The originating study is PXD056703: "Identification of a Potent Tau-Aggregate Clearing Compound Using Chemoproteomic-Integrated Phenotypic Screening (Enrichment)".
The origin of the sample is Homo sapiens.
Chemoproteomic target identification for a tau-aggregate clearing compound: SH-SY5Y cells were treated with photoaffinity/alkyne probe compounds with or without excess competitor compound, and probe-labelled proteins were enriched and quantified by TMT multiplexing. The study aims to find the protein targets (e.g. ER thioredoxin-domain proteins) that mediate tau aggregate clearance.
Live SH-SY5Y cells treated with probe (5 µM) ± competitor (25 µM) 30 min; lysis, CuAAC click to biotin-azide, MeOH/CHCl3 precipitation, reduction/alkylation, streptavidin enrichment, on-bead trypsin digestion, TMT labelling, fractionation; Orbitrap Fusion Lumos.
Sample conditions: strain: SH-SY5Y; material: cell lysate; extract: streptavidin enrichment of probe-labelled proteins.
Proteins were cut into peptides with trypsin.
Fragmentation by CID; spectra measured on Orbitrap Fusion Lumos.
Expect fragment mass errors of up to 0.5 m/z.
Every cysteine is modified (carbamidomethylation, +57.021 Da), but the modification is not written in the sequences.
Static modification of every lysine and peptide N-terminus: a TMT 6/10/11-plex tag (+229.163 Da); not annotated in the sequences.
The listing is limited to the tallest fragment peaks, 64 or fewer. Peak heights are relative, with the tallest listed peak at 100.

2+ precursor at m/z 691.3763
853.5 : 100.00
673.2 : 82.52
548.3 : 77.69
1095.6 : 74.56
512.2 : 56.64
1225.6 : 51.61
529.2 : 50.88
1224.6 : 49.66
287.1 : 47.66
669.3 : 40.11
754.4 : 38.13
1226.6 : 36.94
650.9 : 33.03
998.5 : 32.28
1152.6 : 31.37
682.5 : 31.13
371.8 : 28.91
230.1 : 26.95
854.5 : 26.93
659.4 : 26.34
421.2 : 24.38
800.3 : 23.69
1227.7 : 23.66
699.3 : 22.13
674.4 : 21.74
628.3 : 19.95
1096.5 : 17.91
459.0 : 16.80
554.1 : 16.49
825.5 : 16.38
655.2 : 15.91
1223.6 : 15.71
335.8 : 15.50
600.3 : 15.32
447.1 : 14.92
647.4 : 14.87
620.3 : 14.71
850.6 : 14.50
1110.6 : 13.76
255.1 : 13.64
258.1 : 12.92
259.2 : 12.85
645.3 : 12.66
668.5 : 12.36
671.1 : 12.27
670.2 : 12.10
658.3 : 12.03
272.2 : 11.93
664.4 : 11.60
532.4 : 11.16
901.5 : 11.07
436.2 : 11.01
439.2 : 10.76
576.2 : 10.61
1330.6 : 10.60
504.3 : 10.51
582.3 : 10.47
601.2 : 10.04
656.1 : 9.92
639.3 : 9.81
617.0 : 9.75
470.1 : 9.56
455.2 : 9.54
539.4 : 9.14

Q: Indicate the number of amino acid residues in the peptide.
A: Peptide length = 11 residues.

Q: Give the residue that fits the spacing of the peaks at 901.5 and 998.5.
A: The step is 97.0; proline (P) has residue mass 97.1 and matches it.

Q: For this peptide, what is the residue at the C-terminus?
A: Arginine, symbol R.

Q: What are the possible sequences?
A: {"GPPTTAVPCPR": "99%"}

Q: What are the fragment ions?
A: 853.5 -> b7, 548.3 -> y10^2, 1095.6 -> y10, 512.2 -> y4-17, 529.2 -> y4, 287.1 -> b1, 754.4 -> b6, 998.5 -> y9, 682.5 -> prec-18^2, 854.5 -> b7 13C, 800.3 -> y7, 699.3 -> y6, 628.3 -> y5, 1096.5 -> y10 13C, 825.5 -> a7, 1110.6 -> b9, 255.1 -> y2-17, 272.2 -> y2, 901.5 -> y8, 582.3 -> b4

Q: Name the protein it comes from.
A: Protein FAM8A1 (FAM8A1, Q9UBU6), residues 30 to 40.

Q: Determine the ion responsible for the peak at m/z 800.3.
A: The peak at m/z 800.3 is y7: the last 7 residues (TAVPCPR), charge 1+.

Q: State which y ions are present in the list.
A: y2, y4, y5, y6, y7, y8, y9 and y10.